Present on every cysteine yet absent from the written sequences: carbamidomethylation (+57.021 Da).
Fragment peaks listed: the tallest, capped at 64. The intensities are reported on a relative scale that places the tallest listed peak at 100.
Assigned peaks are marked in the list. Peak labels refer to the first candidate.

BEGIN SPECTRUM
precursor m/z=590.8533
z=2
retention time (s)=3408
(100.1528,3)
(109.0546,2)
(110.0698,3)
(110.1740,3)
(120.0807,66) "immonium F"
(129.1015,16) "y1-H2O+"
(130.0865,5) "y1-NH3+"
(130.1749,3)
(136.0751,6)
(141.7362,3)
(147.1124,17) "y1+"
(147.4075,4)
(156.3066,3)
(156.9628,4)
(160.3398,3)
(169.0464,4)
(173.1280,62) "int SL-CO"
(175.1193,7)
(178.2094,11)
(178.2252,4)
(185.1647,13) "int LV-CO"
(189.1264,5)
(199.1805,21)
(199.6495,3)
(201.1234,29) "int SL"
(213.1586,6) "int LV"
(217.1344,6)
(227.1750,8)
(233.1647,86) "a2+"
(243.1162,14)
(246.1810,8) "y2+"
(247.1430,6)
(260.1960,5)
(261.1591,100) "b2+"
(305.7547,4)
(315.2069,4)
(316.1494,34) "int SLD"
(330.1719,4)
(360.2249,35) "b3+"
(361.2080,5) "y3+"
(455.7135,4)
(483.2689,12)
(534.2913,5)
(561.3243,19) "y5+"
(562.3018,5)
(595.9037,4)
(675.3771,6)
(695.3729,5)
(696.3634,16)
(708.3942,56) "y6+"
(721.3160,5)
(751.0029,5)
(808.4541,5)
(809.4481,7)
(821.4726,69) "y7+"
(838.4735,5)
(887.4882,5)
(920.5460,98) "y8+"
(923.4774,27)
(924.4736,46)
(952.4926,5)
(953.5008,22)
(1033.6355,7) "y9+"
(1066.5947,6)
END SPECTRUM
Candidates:
1. FLVLFSLDVK	firm
Modified residues: none | Elemental formula: C59H93N11O14 | Theoretical neutral mass: 1179.6903 Da | Error: +1.4 ppm | Intensity explained: 68% | Cleavages seen: 8 of 9 | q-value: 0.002 | Residues the ladder does not order: S6-L7

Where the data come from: The sample: run type: standard; material: synthetic tryptic peptide pool. MS2 spectra: HCD, acquired on Orbitrap Fusion ETD. The sample consists of synthetic peptides.